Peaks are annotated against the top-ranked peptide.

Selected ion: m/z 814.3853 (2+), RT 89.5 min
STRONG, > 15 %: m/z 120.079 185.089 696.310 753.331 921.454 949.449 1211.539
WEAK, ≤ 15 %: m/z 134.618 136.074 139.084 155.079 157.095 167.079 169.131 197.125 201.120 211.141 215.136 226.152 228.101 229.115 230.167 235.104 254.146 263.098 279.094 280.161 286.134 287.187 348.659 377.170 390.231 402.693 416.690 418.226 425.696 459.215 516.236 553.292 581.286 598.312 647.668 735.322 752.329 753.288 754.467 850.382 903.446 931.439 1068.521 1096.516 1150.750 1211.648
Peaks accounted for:
753.33	b(5)
696.31	b(4)
949.45	b(7)
921.45	a(7)
418.23	b(2)
581.29	b(3)
850.38	b(6)
201.12	internal EV-28
169.13	internal PV-28
230.17	cleaved tag
553.29	a(3)
735.32	b(5)-18
931.44	b(7)-18
197.13	internal PV
390.23	a(2)
229.12	internal EV
279.09	internal YD
287.19	b(1)
254.15	internal GPV
155.08	internal GP
136.07	Imm-Y
Likeliest peptide: [TMT6plex]-GMYDGPVYEVPAT
Confidence: 0.99
Modifications: a TMT 6/10/11-plex tag on the N-terminus
Error: -14.9 ppm
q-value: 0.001
Protein match: Dihydropyrimidinase-related protein 1 (Crmp1, P97427)
Residues: 497-509
Species: Mus musculus
Neutral mass: 1626.756 Da

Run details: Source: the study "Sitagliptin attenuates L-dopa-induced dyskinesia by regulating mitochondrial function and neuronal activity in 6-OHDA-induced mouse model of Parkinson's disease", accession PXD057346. The sample derives from Mus musculus. Sample conditions: run type: fraction series; material: striatum; mixed conditions: vehicle + L-dopa and sitagliptin + L-dopa; fraction: fraction 05. enzyme=trypsin. MS2 spectra: HCD, acquired on Orbitrap Exploris 240.